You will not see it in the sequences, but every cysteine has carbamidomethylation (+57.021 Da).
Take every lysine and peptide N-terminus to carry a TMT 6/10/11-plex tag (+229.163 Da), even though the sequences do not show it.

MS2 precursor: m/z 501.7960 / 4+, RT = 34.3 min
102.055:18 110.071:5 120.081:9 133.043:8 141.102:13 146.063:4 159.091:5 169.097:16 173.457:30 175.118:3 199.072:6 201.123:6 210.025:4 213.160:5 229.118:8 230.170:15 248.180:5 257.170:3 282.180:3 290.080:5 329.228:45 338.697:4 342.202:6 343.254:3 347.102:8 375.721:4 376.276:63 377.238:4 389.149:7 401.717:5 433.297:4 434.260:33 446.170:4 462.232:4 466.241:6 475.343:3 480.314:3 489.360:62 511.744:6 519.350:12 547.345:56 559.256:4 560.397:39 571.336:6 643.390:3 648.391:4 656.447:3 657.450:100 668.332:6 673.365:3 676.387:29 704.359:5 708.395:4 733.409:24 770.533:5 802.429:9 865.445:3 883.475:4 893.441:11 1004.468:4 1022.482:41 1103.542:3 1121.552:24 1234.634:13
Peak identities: 376.276 y1 +K; 489.360 y2 +L; 560.397 y3 +A; 657.450 y4 +P; 329.228 y4^2; 770.533 y5 +I; 377.238 b1 +F; 434.260 b2 +G; 547.345 b3 +L; 676.387 b4 +E; 733.409 b5 +G; 893.441 b6 +C; 1022.482 b7 +E; 1121.552 b8 +V; 1234.634 b9 +L; 1004.468 b7-H2O; 1103.542 b8-H2O; 519.350 a3; 648.391 a4; 865.445 a6; 141.102 int PA-CO; 169.097 int PA; 201.123 int EV-CO; 213.160 int VL; 229.118 int EV; 282.180 int IPA; 290.080 int CE; 342.202 int EVL; 347.102 int EGC; 389.149 int CEV; 446.170 int GCEV; 102.055 immonium E; 120.081 immonium F; 133.043 immonium C(cam); 230.170 whole tag
Candidates:
1. FGLEGCEVLIPALK | firm
Molecular formula: C87[13C]8H156N18[15N]2O24S
Error: +0.9 ppm
Share of listed intensity explained: 82%
Cleavages seen: 13 of 13
From protein: 2-oxoglutarate dehydrogenase complex component E1 (OGDH, Q02218)
Residues: 278-291
Organism: Homo sapiens
Order not shown by the fragments: none

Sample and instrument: The sample was prepared from Homo sapiens. Conditions of this sample: material: sperm from semen; clinical group: normal. Cleavage enzyme: trypsin. MS instrument: Orbitrap Fusion | fragmentation: HCD.